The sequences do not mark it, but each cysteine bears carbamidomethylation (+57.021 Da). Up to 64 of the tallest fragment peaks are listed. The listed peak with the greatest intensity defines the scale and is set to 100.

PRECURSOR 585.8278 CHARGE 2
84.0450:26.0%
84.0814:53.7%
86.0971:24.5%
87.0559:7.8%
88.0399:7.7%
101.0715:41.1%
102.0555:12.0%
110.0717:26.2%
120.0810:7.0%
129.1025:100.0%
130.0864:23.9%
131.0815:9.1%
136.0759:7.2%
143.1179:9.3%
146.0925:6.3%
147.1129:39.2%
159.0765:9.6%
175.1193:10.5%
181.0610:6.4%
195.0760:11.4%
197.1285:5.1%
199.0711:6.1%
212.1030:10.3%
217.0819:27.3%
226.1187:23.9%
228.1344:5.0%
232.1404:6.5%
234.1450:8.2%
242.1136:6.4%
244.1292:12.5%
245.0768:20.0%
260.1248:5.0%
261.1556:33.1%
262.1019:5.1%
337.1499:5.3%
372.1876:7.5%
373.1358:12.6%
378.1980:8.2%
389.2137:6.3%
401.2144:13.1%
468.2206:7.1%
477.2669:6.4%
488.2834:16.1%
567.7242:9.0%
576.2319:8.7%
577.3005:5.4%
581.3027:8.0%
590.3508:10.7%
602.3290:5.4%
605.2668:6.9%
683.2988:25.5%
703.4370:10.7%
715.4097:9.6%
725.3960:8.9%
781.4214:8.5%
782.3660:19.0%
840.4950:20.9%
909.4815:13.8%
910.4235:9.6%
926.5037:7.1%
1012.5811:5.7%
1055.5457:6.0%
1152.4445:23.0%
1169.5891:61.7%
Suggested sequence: SATAHIIVGSSK, probability 99%
Modifications: none
Calculated monoisotopic mass: 1169.6404 Da
Error: +0.5 ppm
Intensity explained: 43%
Protein: Phosphatidylinositol-3-phosphate phosphatase MTMR7 (Mtmr7, Q9Z2C9)
Order taken from the database: S1-A2, G9-S10
Ions assigned:
84.0450:26.0% "?"
84.0814:53.7% "imm. K-NH3"
86.0971:24.5% "imm. L/I"
87.0559:7.8% "?"
88.0399:7.7% "?"
101.0715:41.1% "?"
102.0555:12.0% "?"
110.0717:26.2% "imm. H"
120.0810:7.0% "?"
129.1025:100.0% "y1-H2O"
130.0864:23.9% "y1-NH3"
131.0815:9.1% "a2"
136.0759:7.2% "?"
143.1179:9.3% "?"
146.0925:6.3% "?"
147.1129:39.2% "y1"
159.0765:9.6% "b2"
175.1193:10.5% "?"
181.0610:6.4% "?"
195.0760:11.4% "?"
197.1285:5.1% "?"
199.0711:6.1% "?"
212.1030:10.3% "?"
217.0819:27.3% "?"
226.1187:23.9% "ATA-H2O internal"
228.1344:5.0% "?"
232.1404:6.5% "?"
234.1450:8.2% "y2"
242.1136:6.4% "b3-H2O"
244.1292:12.5% "ATA internal"
245.0768:20.0% "?"
260.1248:5.0% "b3"
261.1556:33.1% "?"
262.1019:5.1% "?"
337.1499:5.3% "?"
372.1876:7.5% "?"
373.1358:12.6% "?"
378.1980:8.2% "y4"
389.2137:6.3% "?"
401.2144:13.1% "?"
468.2206:7.1% "b5"
477.2669:6.4% "y5"
488.2834:16.1% "?"
567.7242:9.0% "?"
576.2319:8.7% "?"
577.3005:5.4% "?"
581.3027:8.0% "b6"
590.3508:10.7% "y6"
602.3290:5.4% "?"
605.2668:6.9% "?"
683.2988:25.5% "?"
703.4370:10.7% "y7"
715.4097:9.6% "?"
725.3960:8.9% "?"
781.4214:8.5% "?"
782.3660:19.0% "?"
840.4950:20.9% "y8"
909.4815:13.8% "?"
910.4235:9.6% "?"
926.5037:7.1% "?"
1012.5811:5.7% "y10"
1055.5457:6.0% "?"
1152.4445:23.0% "?"
1169.5891:61.7% "?"

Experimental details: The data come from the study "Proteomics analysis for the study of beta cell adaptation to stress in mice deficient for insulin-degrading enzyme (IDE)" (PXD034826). Organism: Mus musculus. Recorded for this sample: strain: NOD; material: pancreatic islets. Cleavage enzyme: trypsin. The mass spectrometer used for acquisition was timsTOF. Fragment peaks have been charge-reduced to 1+ wherever their charge could be determined.